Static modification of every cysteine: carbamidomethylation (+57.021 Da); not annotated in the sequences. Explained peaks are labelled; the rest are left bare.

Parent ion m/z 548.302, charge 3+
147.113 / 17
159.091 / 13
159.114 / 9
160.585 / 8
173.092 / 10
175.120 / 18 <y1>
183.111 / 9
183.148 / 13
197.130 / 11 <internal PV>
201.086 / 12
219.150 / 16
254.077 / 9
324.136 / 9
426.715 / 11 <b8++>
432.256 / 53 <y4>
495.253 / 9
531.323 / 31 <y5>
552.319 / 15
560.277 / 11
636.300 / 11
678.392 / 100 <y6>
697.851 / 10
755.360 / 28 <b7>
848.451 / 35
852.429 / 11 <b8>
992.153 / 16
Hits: {"TPVRGEDPIFVVTGR": "90%"}
Mods: none | Elemental formula: C73H119N21O22 | Cleavages seen: 6 of 14 | Order taken from the database: T1-D7, V12-G14

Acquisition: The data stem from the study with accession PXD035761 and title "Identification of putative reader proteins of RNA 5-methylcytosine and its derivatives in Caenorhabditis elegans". This one is from Caenorhabditis elegans. The sample: material: whole worm lysate, RNA bait pulldown; time: gravid adult; medium: NGM plates with E. coli HB101. Proteolytic enzyme: trypsin. Instrument = Q Exactive. Processing: isotope clusters collapsed and converted to charge 1; other peaks left as measured.